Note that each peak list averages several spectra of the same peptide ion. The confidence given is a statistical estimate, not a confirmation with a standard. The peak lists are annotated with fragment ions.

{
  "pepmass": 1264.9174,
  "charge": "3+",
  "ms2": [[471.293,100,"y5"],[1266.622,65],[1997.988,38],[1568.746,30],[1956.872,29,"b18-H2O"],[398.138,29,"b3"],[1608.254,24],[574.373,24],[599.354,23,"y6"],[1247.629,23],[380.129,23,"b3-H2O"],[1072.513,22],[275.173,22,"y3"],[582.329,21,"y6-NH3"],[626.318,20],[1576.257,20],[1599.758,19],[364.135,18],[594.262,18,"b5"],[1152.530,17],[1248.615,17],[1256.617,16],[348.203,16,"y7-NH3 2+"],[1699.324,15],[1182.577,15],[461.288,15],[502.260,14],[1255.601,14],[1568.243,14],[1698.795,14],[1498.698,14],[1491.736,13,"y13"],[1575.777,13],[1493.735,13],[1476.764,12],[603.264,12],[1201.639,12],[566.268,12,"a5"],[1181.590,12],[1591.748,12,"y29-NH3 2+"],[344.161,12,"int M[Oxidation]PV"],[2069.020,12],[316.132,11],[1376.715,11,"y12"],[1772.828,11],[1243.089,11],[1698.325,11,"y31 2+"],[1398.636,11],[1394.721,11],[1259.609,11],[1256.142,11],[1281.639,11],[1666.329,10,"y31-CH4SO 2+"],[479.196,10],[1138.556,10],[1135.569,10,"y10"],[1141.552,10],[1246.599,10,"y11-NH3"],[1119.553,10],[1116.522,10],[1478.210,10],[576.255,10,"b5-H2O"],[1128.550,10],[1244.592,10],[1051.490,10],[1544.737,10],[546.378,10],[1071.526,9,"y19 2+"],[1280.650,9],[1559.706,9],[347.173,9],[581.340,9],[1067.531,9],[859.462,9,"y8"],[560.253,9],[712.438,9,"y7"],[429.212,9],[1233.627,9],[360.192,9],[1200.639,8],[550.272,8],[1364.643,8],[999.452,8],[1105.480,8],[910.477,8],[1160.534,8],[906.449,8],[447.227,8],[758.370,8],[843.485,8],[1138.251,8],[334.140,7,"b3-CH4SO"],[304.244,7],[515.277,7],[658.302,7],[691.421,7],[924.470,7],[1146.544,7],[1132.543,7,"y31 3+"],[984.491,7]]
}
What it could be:
* YSM[Oxidation]PVPMMN[Deamidated]IINGGEHADNNVDIQEFM[Oxidation]IQPVGAK	40%
* YSMPVPM[Oxidation]MNIIN[Deamidated]GGEHADNNVDIQEFM[Oxidation]IQPVGAK	30%
* YSMPVPMM[Oxidation]N[Deamidated]IINGGEHADNNVDIQEFM[Oxidation]IQPVGAK	10%
* YSMPVPM[Oxidation]MN[Deamidated]IINGGEHADNNVDIQEFM[Oxidation]IQPVGAK	5%
The site of the modification is ambiguous.
Source protein: Enolase (eno, P0A6P9) | Location: 144-177

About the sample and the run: Sample from Escherichia coli. MS/MS fragmentation: HCD.